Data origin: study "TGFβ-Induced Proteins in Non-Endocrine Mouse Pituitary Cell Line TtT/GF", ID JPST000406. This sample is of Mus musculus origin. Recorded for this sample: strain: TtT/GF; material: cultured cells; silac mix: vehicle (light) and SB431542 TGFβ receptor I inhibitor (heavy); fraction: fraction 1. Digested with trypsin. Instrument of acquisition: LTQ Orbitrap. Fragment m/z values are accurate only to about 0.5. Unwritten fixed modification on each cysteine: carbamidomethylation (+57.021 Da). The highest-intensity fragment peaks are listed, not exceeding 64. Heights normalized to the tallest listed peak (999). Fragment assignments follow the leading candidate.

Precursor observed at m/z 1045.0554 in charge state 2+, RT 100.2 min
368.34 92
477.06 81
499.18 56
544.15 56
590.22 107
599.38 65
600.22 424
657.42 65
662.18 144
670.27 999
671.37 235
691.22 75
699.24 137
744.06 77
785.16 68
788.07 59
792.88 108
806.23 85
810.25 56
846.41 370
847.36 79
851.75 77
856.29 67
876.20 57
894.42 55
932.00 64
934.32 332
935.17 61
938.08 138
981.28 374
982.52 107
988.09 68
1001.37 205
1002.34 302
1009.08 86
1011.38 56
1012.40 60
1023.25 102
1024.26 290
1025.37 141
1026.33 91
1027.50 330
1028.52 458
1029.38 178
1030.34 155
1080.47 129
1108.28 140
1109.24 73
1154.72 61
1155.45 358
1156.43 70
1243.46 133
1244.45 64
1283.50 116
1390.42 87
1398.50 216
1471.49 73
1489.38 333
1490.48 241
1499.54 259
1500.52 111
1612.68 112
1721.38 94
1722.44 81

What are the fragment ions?
368.34 -> y3 +SQK(+6.02); 499.18 -> y4 +M; 600.22 -> y5 +T; 699.24 -> y6 +V; 846.41 -> y7 +F; 1155.45 -> y10 +IPV; 1283.50 -> y11 +Q; 1398.50 -> y12 +D; 1499.54 -> y13 +T; 1612.68 -> y14 +I; 856.29 -> y15^2+ +V; 938.08 -> y16^2+ +Y; 477.06 -> b4; 590.22 -> b5 +I; 691.22 -> b6 +T; 806.23 -> b7 +D; 934.32 -> b8 +Q; 1243.46 -> b11 +IPV; 1390.42 -> b12 +F; 1489.38 -> b13 +V; 1024.26 -> y9-H2O; 788.07 -> b7-H2O; 1471.49 -> b13-H2O; 847.36 -> y7 iso1; 935.17 -> b8 iso1; 1025.37 -> y9-H2O iso1; 1156.43 -> y10 iso1; 1244.45 -> b11 iso1; 1490.48 -> b13 iso1; 1500.52 -> y13 iso1

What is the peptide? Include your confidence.
DVYVITDQIPVFVTMSQK(+6.02) (confident, 99%)

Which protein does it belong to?
Transmembrane glycoprotein NMB (Gpnmb, Q99P91), residues 228 to 245.